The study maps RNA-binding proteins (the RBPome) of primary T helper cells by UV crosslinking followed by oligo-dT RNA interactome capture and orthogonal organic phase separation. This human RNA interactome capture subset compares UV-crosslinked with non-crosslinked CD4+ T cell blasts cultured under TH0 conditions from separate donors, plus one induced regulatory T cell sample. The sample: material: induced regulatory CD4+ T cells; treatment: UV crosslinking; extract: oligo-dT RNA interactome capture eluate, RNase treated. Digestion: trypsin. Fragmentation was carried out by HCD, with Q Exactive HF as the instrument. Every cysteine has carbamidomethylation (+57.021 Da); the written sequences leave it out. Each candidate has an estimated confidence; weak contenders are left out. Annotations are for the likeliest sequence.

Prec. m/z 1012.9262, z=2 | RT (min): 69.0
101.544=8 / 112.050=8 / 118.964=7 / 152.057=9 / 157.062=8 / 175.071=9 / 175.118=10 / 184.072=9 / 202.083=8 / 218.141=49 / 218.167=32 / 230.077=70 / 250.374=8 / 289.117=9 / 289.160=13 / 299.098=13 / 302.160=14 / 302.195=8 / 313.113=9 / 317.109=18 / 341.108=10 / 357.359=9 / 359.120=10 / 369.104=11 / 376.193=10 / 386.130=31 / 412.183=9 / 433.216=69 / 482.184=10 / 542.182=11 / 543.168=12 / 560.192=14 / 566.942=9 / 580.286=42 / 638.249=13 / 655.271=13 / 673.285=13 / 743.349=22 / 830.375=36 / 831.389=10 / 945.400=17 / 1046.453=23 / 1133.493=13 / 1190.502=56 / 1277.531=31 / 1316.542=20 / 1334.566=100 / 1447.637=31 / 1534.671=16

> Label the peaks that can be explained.
y1 = 175.118, y2 = 289.160, y3 = 376.193, y4 = 433.216, y5 = 580.286, y6 = 743.349, y7 = 830.375, y8 = 945.400, y9 = 1046.453, y10 = 1133.493, y11 = 1190.502, y12 = 1277.531, y13 = 1334.566, y14 = 1447.637, y15 = 1534.671, b2 = 230.077, b3 = 317.109, y13-H2O = 1316.542, b3-H2O = 299.098, b4-H2O = 386.130, b6-H2O = 560.192, b7-H2O = 673.285, a2 = 202.083, a3 = 289.117, SS-H2O internal = 157.062, SS internal = 175.071

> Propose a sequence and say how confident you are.
NDSSSSLGSGSTDSYFGSNR (very high)

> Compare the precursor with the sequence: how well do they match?
Since the calculated m/z is 1012.9250, the error works out to +1.1 ppm.

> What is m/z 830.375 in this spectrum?
m/z 830.375 is labelled y7, which refers to the last 7 residues (SYFGSNR), charge 1+.

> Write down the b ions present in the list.
b2 and b3.

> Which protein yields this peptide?
RNA-binding E3 ubiquitin-protein ligase MEX3C (MEX3C, Q5U5Q3), residues 444 to 463.